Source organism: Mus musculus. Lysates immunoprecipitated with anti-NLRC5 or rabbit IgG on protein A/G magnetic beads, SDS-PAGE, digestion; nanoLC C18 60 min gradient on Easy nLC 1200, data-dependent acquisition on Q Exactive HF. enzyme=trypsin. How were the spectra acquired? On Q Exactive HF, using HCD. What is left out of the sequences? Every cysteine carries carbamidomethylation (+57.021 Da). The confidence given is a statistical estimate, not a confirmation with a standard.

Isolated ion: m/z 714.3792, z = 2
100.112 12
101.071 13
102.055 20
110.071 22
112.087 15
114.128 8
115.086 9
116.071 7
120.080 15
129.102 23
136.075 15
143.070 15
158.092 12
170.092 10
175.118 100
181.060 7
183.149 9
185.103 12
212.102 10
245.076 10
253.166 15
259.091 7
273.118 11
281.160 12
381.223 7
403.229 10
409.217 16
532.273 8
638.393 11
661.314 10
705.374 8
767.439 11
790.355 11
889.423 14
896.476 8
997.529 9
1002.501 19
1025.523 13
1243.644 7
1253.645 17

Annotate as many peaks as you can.
Imm-Q 101.071
Imm-E 102.055
Imm-R-NH3 112.087
y1-NH3 158.092
y1 175.118
b1 185.103
int EE 259.091
y2-NH3 273.118
b2-NH3 281.160
y3 403.229
b3-NH3 409.217
y4 532.273
b5 638.393
y5 661.314
prec-H2O++ 705.374
b6 767.439
y6 790.355
y7 889.423
b7 896.476
a8 997.529
y8 1002.501
b8 1025.523
y10 1243.644
b10 1253.645

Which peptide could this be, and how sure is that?
[+27.9949]-RIQLVEEELDR
Posterior probability: 85%

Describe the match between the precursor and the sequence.
The computed m/z is 714.3781; the error is therefore +1.6 ppm.